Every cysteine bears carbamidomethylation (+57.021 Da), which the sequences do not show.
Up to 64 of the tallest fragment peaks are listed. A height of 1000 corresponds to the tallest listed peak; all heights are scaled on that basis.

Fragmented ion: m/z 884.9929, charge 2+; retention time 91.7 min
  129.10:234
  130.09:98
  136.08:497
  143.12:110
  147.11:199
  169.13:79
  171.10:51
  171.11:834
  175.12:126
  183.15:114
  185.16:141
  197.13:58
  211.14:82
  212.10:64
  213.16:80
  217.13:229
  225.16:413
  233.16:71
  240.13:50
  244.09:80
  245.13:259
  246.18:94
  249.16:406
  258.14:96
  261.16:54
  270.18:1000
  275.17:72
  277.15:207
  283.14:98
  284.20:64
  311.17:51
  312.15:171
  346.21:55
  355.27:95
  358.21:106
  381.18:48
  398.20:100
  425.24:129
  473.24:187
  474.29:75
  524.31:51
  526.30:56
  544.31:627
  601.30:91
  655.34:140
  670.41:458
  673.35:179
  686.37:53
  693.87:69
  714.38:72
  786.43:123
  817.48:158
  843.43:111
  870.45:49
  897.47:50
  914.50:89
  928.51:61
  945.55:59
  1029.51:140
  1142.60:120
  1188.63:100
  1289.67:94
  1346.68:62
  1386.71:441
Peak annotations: 129.10 -> y1-H2O, 130.09 -> y1-NH3, 143.12 -> a2, 147.11 -> y1, 171.11 -> b2, 183.15 -> int(IP-CO), 185.16 -> int(VI-CO), 211.14 -> int(IP), 213.16 -> int(VI), 217.13 -> int(PF-CO), 233.16 -> int(FL-CO), 244.09 -> int(DQ), 245.13 -> int(PF), 258.14 -> y2-NH3, 261.16 -> int(FL), 270.18 -> b3, 275.17 -> y2, 284.20 -> int(AVI), 346.21 -> y3, 358.21 -> int(IPF), 398.20 -> int(PTAQ), 473.24 -> int(PFLD), 526.30 -> y5-H2O, 544.31 -> y5, 601.30 -> int(PFLDQ), 655.34 -> y6-H2O, 673.35 -> y6, 693.87 -> y12²⁺, 714.38 -> int(PFLDQI), 786.43 -> y7, 897.47 -> y8-NH3, 914.50 -> y8, 1029.51 -> y9, 1142.60 -> y10, 1289.67 -> y11, 1386.71 -> y12
Sequence: VAVIPFLDQIEPTAQK
Conf.: confident, 99%
Other contenders: none close
Formula: C82H133N19O24 | Theoretical neutral mass: 1767.9771 Da | Precursor mass error: -3.3 ppm | Protein's organism: Nitrospira moscoviensis
Probable co-eluting peptide: YLFGTNEQFPVDIVK (2+), giving 246.18 -> y2, 277.15 -> b2, 474.29 -> y4, 670.41 -> y6, 817.48 -> y7, 1188.63 -> y10, 1346.68 -> y12

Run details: Species: Nitrospira moscoviensis. Sample conditions: run type: fraction series; strain: M-1; genome: NZ_CP011801.1; material: cells; medium: NOB mineral salts medium with nitrite; setting: membrane bioreactor, steady state; extract: soluble protein fraction, high pH reversed-phase fractionated; fraction: high pH fraction 6. Cleavage enzyme: trypsin. The measurements were made on Q Exactive.